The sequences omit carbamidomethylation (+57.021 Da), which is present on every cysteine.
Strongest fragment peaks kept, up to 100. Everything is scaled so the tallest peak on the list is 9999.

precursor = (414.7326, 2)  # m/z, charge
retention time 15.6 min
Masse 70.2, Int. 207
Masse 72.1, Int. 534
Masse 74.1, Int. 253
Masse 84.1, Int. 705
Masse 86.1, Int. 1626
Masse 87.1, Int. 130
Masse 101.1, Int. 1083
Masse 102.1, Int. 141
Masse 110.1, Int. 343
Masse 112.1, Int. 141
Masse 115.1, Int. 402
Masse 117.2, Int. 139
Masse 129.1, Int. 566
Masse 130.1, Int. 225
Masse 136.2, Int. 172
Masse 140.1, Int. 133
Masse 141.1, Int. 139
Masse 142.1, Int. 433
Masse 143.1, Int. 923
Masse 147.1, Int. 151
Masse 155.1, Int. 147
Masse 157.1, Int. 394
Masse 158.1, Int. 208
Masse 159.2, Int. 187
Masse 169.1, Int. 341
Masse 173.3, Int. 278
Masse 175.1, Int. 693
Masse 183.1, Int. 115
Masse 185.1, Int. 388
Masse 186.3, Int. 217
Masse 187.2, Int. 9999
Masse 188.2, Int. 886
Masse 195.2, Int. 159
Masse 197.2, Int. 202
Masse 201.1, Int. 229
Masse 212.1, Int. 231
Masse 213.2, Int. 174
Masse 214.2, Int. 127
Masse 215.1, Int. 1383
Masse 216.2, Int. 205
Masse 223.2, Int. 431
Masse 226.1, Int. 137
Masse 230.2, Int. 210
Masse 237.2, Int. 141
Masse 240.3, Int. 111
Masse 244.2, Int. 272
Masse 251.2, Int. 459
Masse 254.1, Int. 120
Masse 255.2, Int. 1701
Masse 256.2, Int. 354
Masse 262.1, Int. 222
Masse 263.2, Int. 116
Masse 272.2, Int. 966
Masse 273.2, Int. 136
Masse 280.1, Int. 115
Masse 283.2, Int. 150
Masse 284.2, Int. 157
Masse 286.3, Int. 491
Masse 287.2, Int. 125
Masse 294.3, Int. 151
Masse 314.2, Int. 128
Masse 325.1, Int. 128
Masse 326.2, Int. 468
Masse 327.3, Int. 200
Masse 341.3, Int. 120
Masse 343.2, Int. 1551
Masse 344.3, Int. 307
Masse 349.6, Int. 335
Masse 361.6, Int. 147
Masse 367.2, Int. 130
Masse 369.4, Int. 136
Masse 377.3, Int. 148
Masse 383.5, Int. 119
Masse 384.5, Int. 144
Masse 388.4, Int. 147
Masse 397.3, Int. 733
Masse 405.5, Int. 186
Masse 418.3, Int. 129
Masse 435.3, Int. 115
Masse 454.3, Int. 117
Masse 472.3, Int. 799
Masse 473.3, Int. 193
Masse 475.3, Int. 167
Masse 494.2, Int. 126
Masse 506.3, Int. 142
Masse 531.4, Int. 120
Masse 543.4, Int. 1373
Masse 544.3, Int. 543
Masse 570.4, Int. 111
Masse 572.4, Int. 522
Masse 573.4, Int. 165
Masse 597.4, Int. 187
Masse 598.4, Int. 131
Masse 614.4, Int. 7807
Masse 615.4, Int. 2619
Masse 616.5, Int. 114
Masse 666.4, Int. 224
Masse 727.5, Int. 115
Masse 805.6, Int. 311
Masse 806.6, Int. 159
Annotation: 70.2 imm P, 74.1 a1, 86.1 imm L/I, 157.1 y1-H2O, 175.1 y1, 187.2 a2, 197.2 b2-H2O, 215.1 b2, 255.2 y2-NH3, 272.2 y2, 286.3 b3, 326.2 y3-NH3, 343.2 y3, 472.3 y4, 473.3 y4 isotope, 543.4 y5, 544.3 y5 isotope, 614.4 y6, 615.4 y6 isotope
Peptide: TIAAEAPR (prob. 99%)
PTMs: none | Mass error: +0.6 ppm | Bond coverage: 6 of 7 | Species: Toxoplasma gondii | Neutral mass: 827.451 Da

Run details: The sample was taken from Toxoplasma gondii. Proteins were subjected to digestion with trypsin. The measurements were made on Orbitrap Eclipse. Low-resolution MS/MS; allow 0.5 m/z on fragment masses.